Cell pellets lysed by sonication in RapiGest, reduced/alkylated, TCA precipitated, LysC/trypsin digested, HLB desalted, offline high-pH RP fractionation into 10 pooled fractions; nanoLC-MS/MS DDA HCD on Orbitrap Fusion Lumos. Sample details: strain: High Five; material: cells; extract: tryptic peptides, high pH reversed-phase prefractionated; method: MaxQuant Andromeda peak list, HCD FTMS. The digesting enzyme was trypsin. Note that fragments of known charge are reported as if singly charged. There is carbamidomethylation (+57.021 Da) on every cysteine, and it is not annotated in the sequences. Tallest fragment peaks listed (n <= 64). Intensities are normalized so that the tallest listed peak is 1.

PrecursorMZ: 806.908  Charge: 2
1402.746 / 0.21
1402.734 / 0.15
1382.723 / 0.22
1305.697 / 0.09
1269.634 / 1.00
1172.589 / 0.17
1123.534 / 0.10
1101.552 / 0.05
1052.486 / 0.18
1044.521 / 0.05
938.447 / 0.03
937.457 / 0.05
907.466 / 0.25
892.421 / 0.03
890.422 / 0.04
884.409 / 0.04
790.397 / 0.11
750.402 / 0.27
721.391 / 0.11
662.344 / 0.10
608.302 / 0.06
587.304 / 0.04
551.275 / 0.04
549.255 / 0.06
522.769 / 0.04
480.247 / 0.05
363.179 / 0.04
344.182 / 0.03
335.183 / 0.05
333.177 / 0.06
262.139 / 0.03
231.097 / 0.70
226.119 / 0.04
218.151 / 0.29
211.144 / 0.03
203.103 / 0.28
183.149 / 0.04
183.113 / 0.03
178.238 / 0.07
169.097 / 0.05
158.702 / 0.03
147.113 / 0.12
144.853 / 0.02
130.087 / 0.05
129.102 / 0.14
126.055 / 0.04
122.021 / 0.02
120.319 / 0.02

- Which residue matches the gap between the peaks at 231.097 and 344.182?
  The spacing of 113.085 matches leucine or isoleucine (L/I), whose residue mass is 113.084.

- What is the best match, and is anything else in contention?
  - TELPAGHWLQFDAK - confident

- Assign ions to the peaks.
  129.102 y1-H2O, 130.087 y1-NH3, 147.113 y1, 169.097 int PA, 183.149 int LP-CO, 203.103 a2, 211.144 int LP, 218.151 y2, 226.119 int PAG, 231.097 b2, 333.177 y3, 344.182 b3, 363.179 int PAGH, 480.247 y4, 522.769 y8++, 549.255 int PAGHW, 551.275 y9++, 608.302 y5, 662.344 int PAGHWL, 721.391 y6, 892.421 b8, 907.466 y7, 1044.521 y8, 1101.552 y9, 1172.589 y10, 1269.634 y11, 1382.723 y12

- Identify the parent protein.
  Dystroglycan 1 (LOC118265744, A0A9R0DNI7, Spodoptera frugiperda), residues 902 to 915 (other genes whose proteins hold it: 3).